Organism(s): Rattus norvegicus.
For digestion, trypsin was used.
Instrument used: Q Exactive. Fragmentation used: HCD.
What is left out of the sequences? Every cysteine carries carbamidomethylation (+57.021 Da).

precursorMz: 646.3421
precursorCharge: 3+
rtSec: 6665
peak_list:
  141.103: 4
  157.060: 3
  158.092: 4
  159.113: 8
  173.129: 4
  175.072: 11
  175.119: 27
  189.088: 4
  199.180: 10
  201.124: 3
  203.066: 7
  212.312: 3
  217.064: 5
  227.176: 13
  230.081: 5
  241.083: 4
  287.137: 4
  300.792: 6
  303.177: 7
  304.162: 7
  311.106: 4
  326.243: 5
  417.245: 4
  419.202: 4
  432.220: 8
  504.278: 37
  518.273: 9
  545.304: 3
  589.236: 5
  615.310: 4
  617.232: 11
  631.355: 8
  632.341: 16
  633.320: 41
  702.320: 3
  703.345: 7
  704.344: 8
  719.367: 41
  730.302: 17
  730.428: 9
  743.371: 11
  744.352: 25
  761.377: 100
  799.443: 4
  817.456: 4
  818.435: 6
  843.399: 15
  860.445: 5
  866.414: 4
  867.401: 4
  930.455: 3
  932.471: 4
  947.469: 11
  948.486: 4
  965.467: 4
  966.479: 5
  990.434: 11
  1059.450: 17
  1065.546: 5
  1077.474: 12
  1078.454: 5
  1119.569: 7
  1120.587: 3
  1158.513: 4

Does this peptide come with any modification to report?
Yes. Reportable: cyclisation to pyroglutamate on the N-terminus.

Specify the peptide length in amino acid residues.
19 residues in total.

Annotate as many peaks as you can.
[(175.119, "y1"), (303.177, "y3"), (432.220, "y4"), (545.304, "y5"), (632.341, "y6"), (719.367, "y7"), (818.435, "y8"), (932.471, "y9"), (419.202, "b4"), (518.273, "b5"), (631.355, "b6"), (730.428, "b7"), (817.456, "b8"), (1119.569, "b11"), (158.092, "y1-NH3"), (615.310, "y6-NH3"), (799.443, "b8-H2O")]

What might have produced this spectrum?
[Gln->pyro-Glu]-QGIHVLVSTSNVSSLEGAR (99%)